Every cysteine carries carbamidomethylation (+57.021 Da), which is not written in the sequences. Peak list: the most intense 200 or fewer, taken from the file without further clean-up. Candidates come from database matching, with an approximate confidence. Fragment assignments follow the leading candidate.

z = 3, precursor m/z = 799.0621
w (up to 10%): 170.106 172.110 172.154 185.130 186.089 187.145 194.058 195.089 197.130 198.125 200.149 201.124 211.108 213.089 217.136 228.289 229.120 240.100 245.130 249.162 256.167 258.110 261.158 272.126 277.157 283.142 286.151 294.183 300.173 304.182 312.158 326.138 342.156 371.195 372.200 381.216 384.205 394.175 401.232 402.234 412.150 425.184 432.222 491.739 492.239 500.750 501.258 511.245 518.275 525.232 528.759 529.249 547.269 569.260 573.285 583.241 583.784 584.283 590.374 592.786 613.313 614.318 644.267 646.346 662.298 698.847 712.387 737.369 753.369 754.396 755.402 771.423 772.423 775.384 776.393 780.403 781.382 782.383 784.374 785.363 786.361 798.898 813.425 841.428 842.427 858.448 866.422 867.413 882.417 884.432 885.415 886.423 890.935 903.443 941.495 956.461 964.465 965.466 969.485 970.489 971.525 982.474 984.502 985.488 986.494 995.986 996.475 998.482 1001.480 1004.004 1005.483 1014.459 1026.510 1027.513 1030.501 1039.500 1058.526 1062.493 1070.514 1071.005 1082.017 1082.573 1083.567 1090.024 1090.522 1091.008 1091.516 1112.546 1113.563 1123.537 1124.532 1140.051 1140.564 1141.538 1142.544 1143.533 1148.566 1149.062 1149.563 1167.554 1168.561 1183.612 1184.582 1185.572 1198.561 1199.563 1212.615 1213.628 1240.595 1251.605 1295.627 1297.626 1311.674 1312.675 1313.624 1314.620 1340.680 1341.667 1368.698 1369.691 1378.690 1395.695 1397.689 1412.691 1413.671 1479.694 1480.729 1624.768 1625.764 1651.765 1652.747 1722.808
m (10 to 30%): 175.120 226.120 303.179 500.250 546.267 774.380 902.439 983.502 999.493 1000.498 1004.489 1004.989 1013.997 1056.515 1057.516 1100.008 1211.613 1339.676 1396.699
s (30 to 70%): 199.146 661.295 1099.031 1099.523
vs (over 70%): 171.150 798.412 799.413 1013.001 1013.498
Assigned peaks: y1 (175.120); y2 (303.179); y3 (432.222); y4 (546.267); y5 (661.295); y6 (774.380); y7 (902.439); y8 (999.493); y8^2+ (500.250); y9 (1056.515); y9^2+ (528.759); y10 (1184.582); y10^2+ (592.786); y11 (1313.624); y12 (1412.691); y14 (1624.768); y15^2+ (890.935); y16^2+ (964.465); y17^2+ (1013.001); y18^2+ (1070.514); y19^2+ (1099.031); y20^2+ (1148.566); b2 (199.146); b3 (256.167); b4 (371.195); b7 (771.423); b9 (983.502); b10 (1082.573); b11 (1211.613); b12 (1339.676); b13 (1396.699); b13^2+ (698.847); y2-17 (286.151); y5-17 (644.267); y7-18 (884.432); y7-17 (885.415); y8-17^2+ (491.739); y10-17 (1167.554); y10-18^2+ (583.784); y17-18^2+ (1004.004); y17-17^2+ (1004.489); y19-18^2+ (1090.024); y19-17^2+ (1090.522); y20-17^2+ (1140.051); b7-17 (754.396); b13-18 (1378.690); a2 (171.150); a11 (1183.612); a12 (1311.674); a13 (1368.698); int(QG) (186.089); int(PQ-28) (198.125); int(VE-28) (201.124); int(VE-18) (211.108); int(DP) (213.089); int(PF-28) (217.136); int(PQ) (226.120); int(VE) (229.120); int(EQ-18) (240.100); int(PF) (245.130); int(EQ) (258.110); int(VGD) (272.126); int(QGP) (283.142); int(PDV) (312.158); int(PFR) (401.232); int(PDVEQ) (569.260); int(PFRPD) (613.313); int(PFRPDV) (712.387); a2 isotope (172.154); b2 isotope (200.149); y2 isotope (304.182); b4 isotope (372.200); int(PFR) isotope (402.234); y8-17^2+ isotope (492.239); y8^2+ isotope (500.750); y4 isotope (547.269); y10-18^2+ isotope (584.283); int(PFRPD) isotope (614.318); y5 isotope (662.298); b7-17 isotope (755.402); b7 isotope (772.423); y6 isotope (775.384); y6 2nd isotope (776.393); y7-17 isotope (886.423); y7 isotope (903.443); b9 isotope (984.502); y8 isotope (1000.498); y17-17^2+ isotope (1004.989); y17-17^2+ 2nd isotope (1005.483); y17^2+ isotope (1013.498); y17^2+ 2nd isotope (1013.997); y9 isotope (1057.516); y9 2nd isotope (1058.526); b10 isotope (1083.567); y20^2+ isotope (1149.062); y20^2+ 2nd isotope (1149.563); y10-17 isotope (1168.561); b11 isotope (1212.615); b11 2nd isotope (1213.628); a12 isotope (1312.675); y11 isotope (1314.620); b12 isotope (1340.680); a13 isotope (1369.691); y14 isotope (1625.764)
Proposed peptide: VVGDPFRPDVEQGPQIDNEQR
Probability correct: 0.99
Competing matches: -
PTMs: none
Molecular formula: C102H159N31O36
Calculated mass: 2394.1564 Da
Share of listed intensity explained: 68%
Backbone bonds with an ion: 19 of 20
From protein: Mitochondrial aldehyde dehydrogenase (733015, Q1HPM7)
Measured neutral mass: 2394.164 Da
Residues whose order the peaks leave open: P8-D9

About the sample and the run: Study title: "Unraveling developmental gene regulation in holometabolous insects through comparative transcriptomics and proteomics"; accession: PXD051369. The sample comes from Bombyx mori. Recorded for this sample: material: whole animal; time: egg, freshly laid (white); stage: egg. Digested with trypsin. Acquisition: HCD on Orbitrap Exploris 480.